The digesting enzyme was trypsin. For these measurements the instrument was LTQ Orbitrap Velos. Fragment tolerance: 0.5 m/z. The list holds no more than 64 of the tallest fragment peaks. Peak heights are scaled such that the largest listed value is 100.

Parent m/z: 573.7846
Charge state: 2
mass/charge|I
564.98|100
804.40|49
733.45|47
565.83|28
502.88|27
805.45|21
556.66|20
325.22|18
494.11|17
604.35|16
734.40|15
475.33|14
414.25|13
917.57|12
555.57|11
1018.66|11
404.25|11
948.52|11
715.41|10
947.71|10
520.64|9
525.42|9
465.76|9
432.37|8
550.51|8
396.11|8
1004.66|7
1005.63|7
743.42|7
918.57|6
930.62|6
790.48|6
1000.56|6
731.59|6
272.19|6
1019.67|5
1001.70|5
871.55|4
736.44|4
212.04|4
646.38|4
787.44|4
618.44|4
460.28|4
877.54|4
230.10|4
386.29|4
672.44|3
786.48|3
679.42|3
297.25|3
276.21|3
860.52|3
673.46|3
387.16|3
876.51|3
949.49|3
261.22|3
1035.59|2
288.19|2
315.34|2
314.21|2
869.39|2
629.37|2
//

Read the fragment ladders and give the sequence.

The precursor is at m/z 573.7846, its charge is 2+, and its neutral mass is 1145.555 Da.

With water plus a proton (19.018) as the starting point, the y ladder from the C-terminus reads:
y2 276.21: +257.19 = possibly A + W, or C(+57.02) + P, or E + K/Q, or R + T
y3 404.25: +128.04 = K/Q
y4 475.33: +71.08 = A
y5 604.35: +129.02 = E
y6 733.45: +129.10 = E
y7 804.40: +70.95 = A
y8 917.57: +113.17 = L/I
y9 1004.66: +87.09 = S
Spacing between the final y ion and MH+: 141.90 = perhaps A + A

b ladder as read from the N-terminus, with a proton (1.007) as the base:
b ion 230.10: +229.09 = possibly D + N, or K/Q + T
b ion 414.25: +184.15 = possibly A + L/I, or P + S
b ion 672.44: +258.19 = perhaps E + E
b ion 743.42: +70.98 = A
b ion 871.55: +128.13 = K/Q
b ion 1000.56: +129.01 = E
MH+ - H2O - last b ion: 127.99 = K/Q

Sequence with mass gaps: [gap 141.90]SLAEEA(K/Q)E(K/Q). Any L could be I.

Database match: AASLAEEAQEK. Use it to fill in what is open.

The gap of 141.90 is AA, calculated 142.074.
The whole peptide comes to 1145.556 Da, against 1145.555 measured.

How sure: 99%
Peak annotations: 564.98 [precursor-H2O^2] | 804.40 [y7] | 733.45 [y6] | 502.88 [y9^2] | 805.45 [y7 13C] | 325.22 [b4-H2O] | 604.35 [y5] | 734.40 [y6 13C] | 475.33 [y4] | 414.25 [b5] | 917.57 [y8] | 404.25 [y3] | 715.41 [y6-H2O or a8] | 525.42 [b6-H2O] | 1004.66 [y9] | 743.42 [b8] | 918.57 [y8 13C] | 1000.56 [b10] | 1001.70 [b10 13C] | 871.55 [b9] | 787.44 [y7-NH3] | 230.10 [b3] | 672.44 [b7] | 786.48 [y7-H2O] | 276.21 [y2] | 315.34 [a4]